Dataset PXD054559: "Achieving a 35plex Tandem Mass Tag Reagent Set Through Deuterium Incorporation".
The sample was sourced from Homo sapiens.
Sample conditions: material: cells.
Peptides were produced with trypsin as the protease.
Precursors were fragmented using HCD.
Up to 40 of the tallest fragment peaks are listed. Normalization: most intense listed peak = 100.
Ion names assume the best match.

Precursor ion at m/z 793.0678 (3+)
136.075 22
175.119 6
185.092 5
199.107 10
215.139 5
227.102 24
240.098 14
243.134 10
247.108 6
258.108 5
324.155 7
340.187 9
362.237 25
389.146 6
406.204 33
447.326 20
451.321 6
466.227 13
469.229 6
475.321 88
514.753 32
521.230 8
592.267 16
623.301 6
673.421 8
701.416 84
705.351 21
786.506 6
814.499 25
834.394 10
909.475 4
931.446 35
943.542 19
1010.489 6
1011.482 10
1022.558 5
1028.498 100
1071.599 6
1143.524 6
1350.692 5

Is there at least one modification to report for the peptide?
Yes. Modification(s): a TMTpro tag on the N-terminus.

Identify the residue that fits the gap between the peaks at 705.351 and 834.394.
Measured gap 129.043 versus residue mass 129.043: a match to glutamate (E).

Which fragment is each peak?
175.119 y1 +R | 406.204 y4 +SSG | 521.230 y5 +D | 592.267 y6 +A | 705.351 y7 +L | 834.394 y8 +E | 931.446 y9 +P | 466.227 y9^2 | 1028.498 y10 +P | 514.753 y10^2 | 1143.524 y11 +D | 362.237 b1 +(+304.21)-G | 475.321 b2 +I | 701.416 b4 +PE | 814.499 b5 +L | 943.542 b6 +E | 1071.599 b7 +Q | 1010.489 y10-H2O | 447.326 a2 | 673.421 a4 | 786.506 a5 | 199.107 internal PE-CO | 215.139 internal EL-CO | 227.102 internal PE | 240.098 internal EQ-H2O | 243.134 internal EL | 258.108 internal EQ | 324.155 internal PPE | 340.187 internal IPE | 469.229 internal PELE | 623.301 internal PPELAD | 136.075 imm. Y

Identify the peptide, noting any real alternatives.
1. (+304.21)-GIPELEQYDPPELADSSGR | near certain, 99%